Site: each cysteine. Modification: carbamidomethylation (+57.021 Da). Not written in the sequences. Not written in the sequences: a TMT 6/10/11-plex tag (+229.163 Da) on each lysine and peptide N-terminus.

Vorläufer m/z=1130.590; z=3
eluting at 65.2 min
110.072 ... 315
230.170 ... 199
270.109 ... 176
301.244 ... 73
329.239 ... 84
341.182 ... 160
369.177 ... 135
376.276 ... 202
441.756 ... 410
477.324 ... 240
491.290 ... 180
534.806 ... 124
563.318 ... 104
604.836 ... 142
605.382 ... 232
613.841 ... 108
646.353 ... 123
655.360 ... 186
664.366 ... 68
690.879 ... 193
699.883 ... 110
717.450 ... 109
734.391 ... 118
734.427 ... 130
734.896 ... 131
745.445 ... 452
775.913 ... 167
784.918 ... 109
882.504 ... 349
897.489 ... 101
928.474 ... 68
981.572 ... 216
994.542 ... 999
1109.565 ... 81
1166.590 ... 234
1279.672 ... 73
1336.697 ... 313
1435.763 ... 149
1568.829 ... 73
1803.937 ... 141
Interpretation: VGPYVHVSGTTASTPDGVVGLGDPYEQTK
Assignment confidence: confident
Also possible: nothing close
Modified residues: only the fixed ones; Monoisotopic mass: 3388.7556 Da; Share of listed intensity explained: 94%; Bond coverage: 22 of 28
Assigned peaks:
  994.542 y6
  745.445 b5
  441.756 b6(2+)
  882.504 b6
  110.072 imm H
  1336.697 y10
  477.324 y2
  1166.590 y8
  605.382 y3
  981.572 b7
  376.276 y1
  230.170 whole tag
  690.879 b12-18(2+)
  655.360 b11-18(2+)
  491.290 b7(2+)
  270.109 internal PDG
  1435.763 y11
  604.836 b10-18(2+)
  1803.937 y15
  369.177 internal PDGV
  734.896 b13-18(2+) iso1
  734.427 y4
  534.806 b8(2+)
  734.391 b13-18(2+)
  699.883 b12(2+)
  717.450 a5
  784.918 b14-18(2+)
  613.841 b10(2+)
  563.318 b9(2+)
  897.489 y5
  329.239 b1
  1109.565 y7
  1568.829 b14-18
  301.244 a1
  1279.672 y9
  928.474 b17(2+)
  664.366 b11(2+)

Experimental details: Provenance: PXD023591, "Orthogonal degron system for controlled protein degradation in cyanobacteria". Sampled organism(s): Synechococcus elongatus PCC 7942 = FACHB-805. Sample details: strain: PCC 7942; method: TMT labelling, nanoLC-MS/MS Q Exactive HF-X, HCD DDA; mixed conditions: uninduced, 2 h induced, 4 h induced degron system (3 replicates each). Enzyme: trypsin.